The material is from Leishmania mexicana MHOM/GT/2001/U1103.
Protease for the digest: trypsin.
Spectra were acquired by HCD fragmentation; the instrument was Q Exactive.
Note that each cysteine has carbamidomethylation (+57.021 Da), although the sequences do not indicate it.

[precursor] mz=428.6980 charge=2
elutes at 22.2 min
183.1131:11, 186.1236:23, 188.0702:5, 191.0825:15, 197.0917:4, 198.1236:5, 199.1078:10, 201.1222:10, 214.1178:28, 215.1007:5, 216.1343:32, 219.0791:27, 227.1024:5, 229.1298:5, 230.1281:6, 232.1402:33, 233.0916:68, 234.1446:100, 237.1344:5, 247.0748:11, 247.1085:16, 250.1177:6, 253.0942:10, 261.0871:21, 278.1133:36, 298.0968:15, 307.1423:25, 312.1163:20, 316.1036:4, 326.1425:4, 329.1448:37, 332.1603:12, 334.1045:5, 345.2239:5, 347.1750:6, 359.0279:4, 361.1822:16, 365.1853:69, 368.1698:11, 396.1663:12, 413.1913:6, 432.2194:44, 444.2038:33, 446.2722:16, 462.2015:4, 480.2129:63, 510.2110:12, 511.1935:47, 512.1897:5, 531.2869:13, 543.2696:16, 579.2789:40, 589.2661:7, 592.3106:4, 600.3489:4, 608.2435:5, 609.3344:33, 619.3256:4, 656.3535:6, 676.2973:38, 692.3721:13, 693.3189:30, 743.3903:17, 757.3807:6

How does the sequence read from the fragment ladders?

From precursor m/z 428.6980 and charge 2+, the neutral mass comes to 855.381 Da.

Here is the y series, read from the C-terminus and starting from water plus a proton (19.018):
y2 234.1446: +215.1268 = a gap that fits K + S (order open)
y3 365.1853: +131.0407 = M
y4 480.2129: +115.0276 = D
y5 579.2789: +99.0660 = V
y6 693.3189: +114.0400 = N
MH+ minus the last y ion: 163.07 = Y

From these steps alone: YNVDM{215.1268}.

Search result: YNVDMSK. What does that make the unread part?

215.1268 = SK (calculated 215.127)
Peptide mass: 855.380 Da (calculated).

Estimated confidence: 0.99
Peaks accounted for:
216.1343 y2-H2O
234.1446 y2
250.1177 a2
261.0871 b2-NH3
278.1133 b2
329.1448 NVD internal
334.1045 DMS internal
347.1750 y3-H2O
365.1853 y3
462.2015 y4-H2O
480.2129 y4
579.2789 y5
676.2973 y6-NH3
693.3189 y6